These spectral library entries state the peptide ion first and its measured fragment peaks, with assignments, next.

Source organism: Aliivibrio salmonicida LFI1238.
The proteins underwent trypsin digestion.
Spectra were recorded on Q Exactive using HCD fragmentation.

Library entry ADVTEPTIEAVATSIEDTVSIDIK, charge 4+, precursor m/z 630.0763
{"mz": 173.129, "i": 50}
{"mz": 175.119, "i": 15}
{"mz": 181.097, "i": 9}
{"mz": 183.113, "i": 28}
{"mz": 187.071, "i": 30} (b2)
{"mz": 187.108, "i": 11}
{"mz": 187.144, "i": 26}
{"mz": 193.097, "i": 14}
{"mz": 197.128, "i": 9}
{"mz": 199.108, "i": 26}
{"mz": 199.180, "i": 13}
{"mz": 201.087, "i": 9}
{"mz": 201.123, "i": 57}
{"mz": 213.087, "i": 14}
{"mz": 213.160, "i": 10}
{"mz": 215.139, "i": 26}
{"mz": 218.150, "i": 11}
{"mz": 219.113, "i": 11}
{"mz": 227.175, "i": 14}
{"mz": 228.134, "i": 24}
{"mz": 229.118, "i": 9}
{"mz": 240.097, "i": 11}
{"mz": 243.134, "i": 26}
{"mz": 258.145, "i": 9} (a3)
{"mz": 260.197, "i": 53} (y2)
{"mz": 263.103, "i": 11}
{"mz": 276.136, "i": 9}
{"mz": 284.197, "i": 25}
{"mz": 286.140, "i": 35} (b3)
{"mz": 294.181, "i": 12}
{"mz": 298.141, "i": 12} (DVT-18 internal)
{"mz": 316.151, "i": 37} (DVT internal)
{"mz": 369.177, "i": 25} (b4-18)
{"mz": 375.224, "i": 29} (y3)
{"mz": 399.150, "i": 9}
{"mz": 402.242, "i": 9}
{"mz": 415.218, "i": 13} (TIEA internal)
{"mz": 427.181, "i": 11}
{"mz": 441.234, "i": 35} (EPTI internal)
{"mz": 488.309, "i": 12} (y4)
{"mz": 498.220, "i": 27} (b5-18)
{"mz": 501.278, "i": 65}
{"mz": 501.312, "i": 13}
{"mz": 516.230, "i": 13} (b5)
{"mz": 531.232, "i": 10}
{"mz": 556.738, "i": 9}
{"mz": 575.340, "i": 100} (y5)
{"mz": 674.407, "i": 36} (y6)
{"mz": 714.331, "i": 11} (b7)
{"mz": 743.446, "i": 27}
{"mz": 771.437, "i": 24}
{"mz": 775.458, "i": 25} (y7)
{"mz": 802.388, "i": 22}
{"mz": 803.474, "i": 47}
{"mz": 853.419, "i": 14}
{"mz": 875.508, "i": 28}
{"mz": 890.484, "i": 32} (y8)
{"mz": 917.411, "i": 10}
{"mz": 1001.508, "i": 11} (y9-18)
{"mz": 1019.524, "i": 39} (y9)
{"mz": 1111.541, "i": 27}
{"mz": 1723.281, "i": 9}
{"mz": 1980.018, "i": 10}
{"mz": 2147.390, "i": 9}
P(correct): 99%

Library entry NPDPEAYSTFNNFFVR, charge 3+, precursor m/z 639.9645
{"mz": 136.076, "i": 100} (immonium Y)
{"mz": 143.118, "i": 9}
{"mz": 147.113, "i": 9}
{"mz": 158.092, "i": 9} (y1-17)
{"mz": 171.076, "i": 9}
{"mz": 175.119, "i": 73} (y1)
{"mz": 183.149, "i": 7}
{"mz": 185.092, "i": 8} (PD-28 internal)
{"mz": 187.144, "i": 8}
{"mz": 195.076, "i": 34} (b2-17)
{"mz": 197.128, "i": 7}
{"mz": 199.108, "i": 16} (PE-28 internal)
{"mz": 201.123, "i": 9}
{"mz": 212.103, "i": 33} (b2)
{"mz": 213.087, "i": 18} (PD internal)
{"mz": 218.150, "i": 12}
{"mz": 219.149, "i": 7}
{"mz": 221.128, "i": 20}
{"mz": 227.103, "i": 42} (PE internal)
{"mz": 229.093, "i": 12} (NN internal)
{"mz": 229.118, "i": 7}
{"mz": 257.161, "i": 10} (y2-17)
{"mz": 262.118, "i": 18} (FN internal)
{"mz": 268.093, "i": 7}
{"mz": 272.139, "i": 7}
{"mz": 274.187, "i": 24} (y2)
{"mz": 292.091, "i": 7}
{"mz": 293.077, "i": 17}
{"mz": 298.140, "i": 50} (PEA internal)
{"mz": 310.101, "i": 14} (b3-17)
{"mz": 327.130, "i": 13} (b3)
{"mz": 342.130, "i": 9} (DPE internal)
{"mz": 359.135, "i": 8}
{"mz": 376.161, "i": 14} (FNN internal)
{"mz": 404.229, "i": 7} (y3-17)
{"mz": 412.183, "i": 7}
{"mz": 413.165, "i": 8} (DPEA internal)
{"mz": 416.261, "i": 8}
{"mz": 421.255, "i": 53} (y3)
{"mz": 433.208, "i": 12}
{"mz": 461.206, "i": 13} (PEAY internal)
{"mz": 510.220, "i": 12} (PDPEA internal)
{"mz": 553.225, "i": 9} (b5)
{"mz": 568.324, "i": 45} (y4)
{"mz": 607.234, "i": 10} (b6-17)
{"mz": 624.262, "i": 45} (b6)
{"mz": 665.340, "i": 11} (y5-17)
{"mz": 670.780, "i": 31}
{"mz": 673.283, "i": 7} (PDPEAY internal)
{"mz": 682.366, "i": 46} (y5)
{"mz": 720.313, "i": 8}
{"mz": 779.383, "i": 22} (y6-17)
{"mz": 787.325, "i": 16} (b7)
{"mz": 796.409, "i": 87} (y6)
{"mz": 807.379, "i": 10}
{"mz": 834.383, "i": 20}
{"mz": 856.348, "i": 9} (b8-18)
{"mz": 926.451, "i": 14} (y7-17)
{"mz": 943.478, "i": 36} (y7)
{"mz": 1044.526, "i": 11} (y8)
{"mz": 1095.539, "i": 8}
{"mz": 1096.539, "i": 8}
{"mz": 1131.557, "i": 8} (y9)
{"mz": 1211.621, "i": 8}
P(correct): 99%

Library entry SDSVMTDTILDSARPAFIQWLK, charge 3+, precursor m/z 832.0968
{"mz": 175.071, "i": 15} (a2)
{"mz": 175.119, "i": 10}
{"mz": 185.056, "i": 5} (b2-18)
{"mz": 187.108, "i": 12} (SV internal)
{"mz": 201.123, "i": 5}
{"mz": 203.066, "i": 53} (b2)
{"mz": 203.121, "i": 16} (VM-28 internal)
{"mz": 215.139, "i": 6} (TI internal)
{"mz": 217.082, "i": 7} (TD internal)
{"mz": 231.116, "i": 13} (VM internal)
{"mz": 233.096, "i": 7} (MT internal)
{"mz": 256.202, "i": 12}
{"mz": 260.197, "i": 21} (y2)
{"mz": 272.088, "i": 100} (b3-18)
{"mz": 272.175, "i": 7}
{"mz": 284.124, "i": 7}
{"mz": 284.197, "i": 17}
{"mz": 290.098, "i": 56} (b3)
{"mz": 300.119, "i": 7} (TDT-18 internal)
{"mz": 318.130, "i": 7} (TDT internal)
{"mz": 325.151, "i": 11}
{"mz": 343.161, "i": 36}
{"mz": 361.172, "i": 9} (a4)
{"mz": 371.156, "i": 41} (b4-18)
{"mz": 383.265, "i": 18}
{"mz": 389.167, "i": 13} (b4)
{"mz": 431.160, "i": 7}
{"mz": 444.209, "i": 6}
{"mz": 446.276, "i": 21} (y3)
{"mz": 449.170, "i": 7} (MTDT internal)
{"mz": 496.350, "i": 8}
{"mz": 544.244, "i": 5}
{"mz": 557.307, "i": 8} (y4-17)
{"mz": 574.335, "i": 8} (y4)
{"mz": 575.261, "i": 13}
{"mz": 658.878, "i": 11} (y11^2)
{"mz": 659.379, "i": 12} (y11^2 13C)
{"mz": 716.397, "i": 9} (y12^2)
{"mz": 772.933, "i": 12} (y13^2)
{"mz": 779.350, "i": 16}
{"mz": 829.477, "i": 6} (y14^2)
{"mz": 845.447, "i": 7}
{"mz": 871.486, "i": 5} (y15-17^2)
{"mz": 880.000, "i": 17} (y15^2)
{"mz": 927.516, "i": 11}
{"mz": 937.513, "i": 19} (y16^2)
{"mz": 949.452, "i": 10}
{"mz": 973.495, "i": 5}
{"mz": 979.530, "i": 6} (y17-17^2)
{"mz": 988.037, "i": 40} (y17^2)
{"mz": 1002.581, "i": 8} (y8)
{"mz": 1044.553, "i": 8} (y18-18^2)
{"mz": 1053.557, "i": 45} (y18^2)
{"mz": 1069.587, "i": 8}
{"mz": 1099.591, "i": 7}
{"mz": 1103.088, "i": 7} (y19^2)
{"mz": 1146.607, "i": 6} (y20^2)
{"mz": 1316.750, "i": 9} (y11)
{"mz": 1428.747, "i": 6}
{"mz": 1431.773, "i": 9} (y12)
{"mz": 1529.795, "i": 10}
{"mz": 1532.783, "i": 6}
{"mz": 1544.863, "i": 9} (y13)
{"mz": 1660.836, "i": 10}
P(correct): 99%

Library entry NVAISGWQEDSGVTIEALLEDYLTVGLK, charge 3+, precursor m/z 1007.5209
{"mz": 214.119, "i": 70} (b2)
{"mz": 215.139, "i": 28} (TI internal)
{"mz": 226.118, "i": 6}
{"mz": 227.175, "i": 5} (LL internal)
{"mz": 240.134, "i": 7} (ISG-18 internal)
{"mz": 243.134, "i": 25} (IE internal)
{"mz": 257.160, "i": 6} (a3)
{"mz": 258.145, "i": 9} (ISG internal)
{"mz": 260.197, "i": 10} (y2)
{"mz": 268.129, "i": 6} (b3-17)
{"mz": 272.160, "i": 5} (AIS internal)
{"mz": 279.097, "i": 6} (DY internal)
{"mz": 285.156, "i": 100} (b3)
{"mz": 314.171, "i": 14} (IEA internal)
{"mz": 315.146, "i": 6} (WQ internal)
{"mz": 317.218, "i": 60} (y3)
{"mz": 326.171, "i": 5} (TIE-18 internal)
{"mz": 344.181, "i": 21} (TIE internal)
{"mz": 353.218, "i": 5}
{"mz": 358.160, "i": 14} (LED internal)
{"mz": 370.245, "i": 5} (a4)
{"mz": 373.134, "i": 5} (QED internal)
{"mz": 398.240, "i": 32} (b4)
{"mz": 408.140, "i": 7} (EDY internal)
{"mz": 411.199, "i": 6}
{"mz": 415.218, "i": 11} (TIEA internal)
{"mz": 416.286, "i": 27} (y4)
{"mz": 442.193, "i": 6}
{"mz": 475.219, "i": 6}
{"mz": 485.272, "i": 16} (b5)
{"mz": 493.230, "i": 7} (DYLT internal)
{"mz": 517.335, "i": 48} (y5)
{"mz": 542.288, "i": 6} (b6)
{"mz": 571.234, "i": 6}
{"mz": 598.258, "i": 5}
{"mz": 630.417, "i": 17} (y6)
{"mz": 672.315, "i": 6}
{"mz": 711.347, "i": 6} (b7-17)
{"mz": 713.832, "i": 8}
{"mz": 722.839, "i": 10}
{"mz": 728.373, "i": 15} (b7)
{"mz": 770.372, "i": 14}
{"mz": 770.877, "i": 15}
{"mz": 793.481, "i": 25} (y7)
{"mz": 856.435, "i": 9} (b8)
{"mz": 908.510, "i": 36} (y8)
{"mz": 946.396, "i": 9}
{"mz": 985.466, "i": 7} (b9)
{"mz": 1029.424, "i": 13}
{"mz": 1037.552, "i": 78} (y9)
{"mz": 1047.437, "i": 5}
{"mz": 1142.577, "i": 6}
{"mz": 1150.636, "i": 60} (y10)
{"mz": 1187.536, "i": 6} (b11)
{"mz": 1213.551, "i": 6}
{"mz": 1244.556, "i": 7} (b12)
{"mz": 1245.560, "i": 8} (b12 13C)
{"mz": 1263.722, "i": 26} (y11)
{"mz": 1326.611, "i": 7}
{"mz": 1334.755, "i": 19} (y12)
{"mz": 1343.624, "i": 21} (b13)
{"mz": 1426.660, "i": 14} (b14-18)
{"mz": 1444.677, "i": 8} (b14)
{"mz": 1463.803, "i": 18} (y13)
P(correct): 99%

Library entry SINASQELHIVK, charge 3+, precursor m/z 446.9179
{"mz": 101.071, "i": 9} (immonium Q)
{"mz": 102.055, "i": 5} (immonium E)
{"mz": 105.066, "i": 3}
{"mz": 110.072, "i": 17} (immonium H)
{"mz": 113.071, "i": 5}
{"mz": 120.081, "i": 21}
{"mz": 128.107, "i": 6}
{"mz": 129.102, "i": 40} (y1-18)
{"mz": 130.086, "i": 14} (y1-17)
{"mz": 131.081, "i": 6}
{"mz": 136.076, "i": 13}
{"mz": 141.066, "i": 7}
{"mz": 143.118, "i": 3}
{"mz": 147.113, "i": 18} (y1)
{"mz": 149.023, "i": 2}
{"mz": 149.045, "i": 3}
{"mz": 155.118, "i": 3}
{"mz": 157.133, "i": 4}
{"mz": 158.092, "i": 19}
{"mz": 159.076, "i": 6}
{"mz": 159.091, "i": 3}
{"mz": 169.061, "i": 2}
{"mz": 173.128, "i": 100} (a2)
{"mz": 175.119, "i": 12}
{"mz": 185.128, "i": 2}
{"mz": 186.087, "i": 10}
{"mz": 197.128, "i": 2}
{"mz": 199.180, "i": 10}
{"mz": 200.139, "i": 3}
{"mz": 201.123, "i": 16} (b2)
{"mz": 216.098, "i": 3}
{"mz": 219.149, "i": 4}
{"mz": 221.103, "i": 5}
{"mz": 223.064, "i": 3}
{"mz": 228.134, "i": 3}
{"mz": 233.128, "i": 3}
{"mz": 246.156, "i": 2}
{"mz": 246.181, "i": 5} (y2)
{"mz": 249.098, "i": 8}
{"mz": 251.150, "i": 4}
{"mz": 260.197, "i": 3}
{"mz": 261.123, "i": 4}
{"mz": 267.108, "i": 3}
{"mz": 337.685, "i": 3}
{"mz": 359.028, "i": 5}
{"mz": 359.240, "i": 4}
{"mz": 359.265, "i": 3} (y3)
{"mz": 360.029, "i": 8}
{"mz": 361.025, "i": 6}
{"mz": 374.207, "i": 3}
{"mz": 425.244, "i": 3} (y7-17^2)
{"mz": 430.171, "i": 2}
{"mz": 472.324, "i": 4}
{"mz": 496.323, "i": 3} (y4)
{"mz": 556.772, "i": 3}
{"mz": 564.314, "i": 3}
{"mz": 587.352, "i": 3}
{"mz": 595.282, "i": 2}
{"mz": 692.373, "i": 7}
{"mz": 700.433, "i": 3}
{"mz": 738.449, "i": 3} (y6)
{"mz": 828.492, "i": 3}
{"mz": 866.511, "i": 2} (y7)
{"mz": 953.539, "i": 4} (y8)
P(correct): 99%

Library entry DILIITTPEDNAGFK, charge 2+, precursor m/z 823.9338
{"mz": 120.081, "i": 21} (immonium F)
{"mz": 129.102, "i": 16} (y1-18)
{"mz": 130.086, "i": 5} (y1-17)
{"mz": 136.076, "i": 17}
{"mz": 143.118, "i": 3}
{"mz": 147.113, "i": 8} (y1)
{"mz": 157.134, "i": 5}
{"mz": 159.092, "i": 8}
{"mz": 169.134, "i": 4}
{"mz": 173.129, "i": 4}
{"mz": 175.119, "i": 6}
{"mz": 183.113, "i": 4}
{"mz": 183.149, "i": 3}
{"mz": 185.092, "i": 3}
{"mz": 185.129, "i": 6}
{"mz": 187.144, "i": 3} (IT-28 internal)
{"mz": 197.129, "i": 6} (IT-18 internal)
{"mz": 199.108, "i": 3} (TP internal)
{"mz": 199.181, "i": 15} (IL-28 internal)
{"mz": 201.124, "i": 45} (a2)
{"mz": 207.113, "i": 4}
{"mz": 213.087, "i": 3}
{"mz": 215.139, "i": 7} (IT internal)
{"mz": 227.103, "i": 4} (PE internal)
{"mz": 227.175, "i": 15} (IL internal)
{"mz": 229.118, "i": 83} (b2)
{"mz": 233.165, "i": 3}
{"mz": 235.108, "i": 4}
{"mz": 235.144, "i": 3}
{"mz": 261.123, "i": 3}
{"mz": 276.169, "i": 4} (y2-18)
{"mz": 282.181, "i": 4}
{"mz": 294.182, "i": 3} (y2)
{"mz": 297.181, "i": 7}
{"mz": 330.165, "i": 4}
{"mz": 342.130, "i": 6} (PED internal)
{"mz": 342.202, "i": 100} (b3)
{"mz": 351.202, "i": 4} (y3)
{"mz": 413.203, "i": 4}
{"mz": 422.239, "i": 5} (y4)
{"mz": 427.292, "i": 5} (a4)
{"mz": 443.251, "i": 3}
{"mz": 455.287, "i": 28} (b4)
{"mz": 456.173, "i": 4} (PEDN internal)
{"mz": 526.287, "i": 5}
{"mz": 527.210, "i": 4} (PEDNA internal)
{"mz": 536.283, "i": 11} (y5)
{"mz": 600.800, "i": 9}
{"mz": 618.399, "i": 4}
{"mz": 625.293, "i": 4}
{"mz": 636.335, "i": 4}
{"mz": 639.373, "i": 4}
{"mz": 651.312, "i": 7} (y6)
{"mz": 668.340, "i": 4}
{"mz": 696.329, "i": 5}
{"mz": 859.396, "i": 7} (y8-18)
{"mz": 860.391, "i": 8}
{"mz": 877.405, "i": 42} (y8)
{"mz": 978.453, "i": 14} (y9)
{"mz": 1079.502, "i": 24} (y10)
{"mz": 1136.595, "i": 3}
{"mz": 1192.585, "i": 20} (y11)
{"mz": 1234.724, "i": 3}
{"mz": 1305.672, "i": 3} (y12)
P(correct): 99%